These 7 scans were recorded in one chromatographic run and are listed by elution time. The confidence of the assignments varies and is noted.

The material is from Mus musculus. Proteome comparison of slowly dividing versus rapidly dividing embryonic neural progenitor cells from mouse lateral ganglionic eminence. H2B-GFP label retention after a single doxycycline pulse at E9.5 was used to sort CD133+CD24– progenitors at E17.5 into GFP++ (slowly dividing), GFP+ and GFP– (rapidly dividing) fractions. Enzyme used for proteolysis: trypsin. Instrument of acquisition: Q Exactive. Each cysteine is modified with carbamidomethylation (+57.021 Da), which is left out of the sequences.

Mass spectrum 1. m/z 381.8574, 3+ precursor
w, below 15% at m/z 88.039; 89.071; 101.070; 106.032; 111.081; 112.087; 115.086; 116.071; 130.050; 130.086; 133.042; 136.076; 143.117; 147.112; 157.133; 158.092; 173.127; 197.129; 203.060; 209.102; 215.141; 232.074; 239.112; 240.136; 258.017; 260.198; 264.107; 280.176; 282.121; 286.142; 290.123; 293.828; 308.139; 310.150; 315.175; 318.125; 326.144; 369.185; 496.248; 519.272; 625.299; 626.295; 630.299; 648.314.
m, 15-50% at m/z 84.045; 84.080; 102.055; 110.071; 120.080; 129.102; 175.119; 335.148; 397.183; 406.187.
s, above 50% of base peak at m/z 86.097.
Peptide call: STHAVELACR
Probability correct: 99%
Modified residues: only the fixed ones; Intensity explained: 68%; Source protein: Ataxin-10 (Atxn10, P28658); Position in protein: 57-66
Fragment assignments:
175.119	y1
335.148	y2
406.187	y3
519.272	y4
648.314	y5
326.144	b3
397.183	b4
496.248	b5
625.299	b6
158.092	y1-NH3
318.125	y2-NH3
630.299	y5-H2O
308.139	b3-H2O
369.185	a4
209.102	HA internal
232.074	AC internal
239.112	TH internal
310.150	THA internal
84.045	E-H2O immonium
86.097	L/I immonium
102.055	E immonium
110.071	H immonium
112.087	R-NH3 immonium
133.042	C(cam) immonium

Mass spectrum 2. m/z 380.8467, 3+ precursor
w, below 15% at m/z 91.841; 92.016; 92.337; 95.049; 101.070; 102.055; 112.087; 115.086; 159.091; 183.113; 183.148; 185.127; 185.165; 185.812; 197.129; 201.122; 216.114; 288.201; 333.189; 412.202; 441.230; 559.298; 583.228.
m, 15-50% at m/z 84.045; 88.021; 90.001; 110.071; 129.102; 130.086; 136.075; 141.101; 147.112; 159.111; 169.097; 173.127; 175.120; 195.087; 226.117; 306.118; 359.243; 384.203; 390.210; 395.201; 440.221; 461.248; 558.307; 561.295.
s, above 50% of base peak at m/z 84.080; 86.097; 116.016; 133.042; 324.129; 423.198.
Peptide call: not identified

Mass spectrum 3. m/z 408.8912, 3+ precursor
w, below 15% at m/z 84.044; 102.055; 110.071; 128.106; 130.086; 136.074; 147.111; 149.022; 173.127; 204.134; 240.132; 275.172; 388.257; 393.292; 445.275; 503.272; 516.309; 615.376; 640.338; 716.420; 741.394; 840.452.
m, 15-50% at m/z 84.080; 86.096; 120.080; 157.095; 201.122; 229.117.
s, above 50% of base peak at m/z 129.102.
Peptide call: GVVEVTHDLQK
Probability correct: 99%
Modified residues: none; Intensity explained: 82%; Source protein: Serpin H1 (Serpinh1, P19324); Position in protein: 308-318
Fragment assignments:
147.111	y1
275.172	y2
388.257	y3
503.272	y4
640.338	y5
741.394	y6
840.452	y7
157.095	b2
130.086	y1-NH3
129.102	a2
173.127	VT-CO internal
201.122	VT internal
229.117	VE internal
84.044	E-H2O immonium
84.080	K-NH3 immonium
86.096	L/I immonium
102.055	E immonium
110.071	H immonium

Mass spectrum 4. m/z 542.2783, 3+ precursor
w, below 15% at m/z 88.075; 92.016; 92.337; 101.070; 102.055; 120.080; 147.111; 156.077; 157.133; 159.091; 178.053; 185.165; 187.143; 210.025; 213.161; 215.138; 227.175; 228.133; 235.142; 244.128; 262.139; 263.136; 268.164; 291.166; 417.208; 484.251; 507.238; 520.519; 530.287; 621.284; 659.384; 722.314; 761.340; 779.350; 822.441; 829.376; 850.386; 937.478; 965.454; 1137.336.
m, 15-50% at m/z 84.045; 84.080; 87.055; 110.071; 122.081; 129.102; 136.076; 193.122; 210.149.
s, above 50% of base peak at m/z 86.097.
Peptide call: VYATILNAGTNTDGSK
Probability correct: 90%
Modified residues: none; Intensity explained: 50%; Source protein: Fatty acid synthase (Fasn, P19096); Position in protein: 242-257
Fragment assignments:
147.111	y1
291.166	y3
507.238	y5
621.284	y6
779.350	y8
850.386	y9
263.136	b2
129.102	y1-H2O
761.340	y8-H2O
417.208	b4-H2O
530.287	b5-H2O
235.142	a2
84.080	K-NH3 immonium
86.097	L/I immonium
87.055	N immonium
136.076	Y immonium

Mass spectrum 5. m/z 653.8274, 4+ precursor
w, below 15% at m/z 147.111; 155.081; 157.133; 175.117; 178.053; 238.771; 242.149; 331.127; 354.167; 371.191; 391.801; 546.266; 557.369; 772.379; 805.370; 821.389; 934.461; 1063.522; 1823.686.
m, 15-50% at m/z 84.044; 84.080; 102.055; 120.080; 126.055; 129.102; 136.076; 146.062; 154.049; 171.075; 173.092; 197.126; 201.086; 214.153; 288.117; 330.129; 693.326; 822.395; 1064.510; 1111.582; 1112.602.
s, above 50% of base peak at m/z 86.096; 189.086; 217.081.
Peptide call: unknown

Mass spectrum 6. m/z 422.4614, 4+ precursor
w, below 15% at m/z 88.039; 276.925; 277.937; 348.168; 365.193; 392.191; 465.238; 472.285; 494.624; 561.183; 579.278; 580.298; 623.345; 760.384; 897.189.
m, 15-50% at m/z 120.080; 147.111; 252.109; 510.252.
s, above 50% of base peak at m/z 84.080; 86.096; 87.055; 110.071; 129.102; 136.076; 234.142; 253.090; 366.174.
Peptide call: DHLVNAYNHLFESK
Probability correct: 99%
Modified residues: none; Intensity explained: 91%; Source protein: Peptidyl-prolyl cis-trans isomerase FKBP3 (Fkbp3, Q62446); Position in protein: 57-70
Fragment assignments:
147.111	y1
234.142	y2
510.252	y4
760.384	y6
253.090	b2
366.174	b3
465.238	b4
579.278	b5
129.102	y1-H2O
88.039	a1
252.109	NH internal
84.080	K-NH3 immonium
86.096	L/I immonium
87.055	N immonium
110.071	H immonium
120.080	F immonium
136.076	Y immonium

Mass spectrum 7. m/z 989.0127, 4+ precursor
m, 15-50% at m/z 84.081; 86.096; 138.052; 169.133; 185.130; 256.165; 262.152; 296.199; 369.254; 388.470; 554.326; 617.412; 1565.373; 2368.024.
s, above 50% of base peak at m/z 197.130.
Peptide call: AIAIAAGVPVVPGTDSPISSLHEAHEFSNTYGFPIIFK
Probability correct: 60%
Fragment assignments:
617.412	y5
185.130	b2
256.165	b3
369.254	b4
296.199	VPV internal
84.081	K-NH3 immonium
86.096	L/I immonium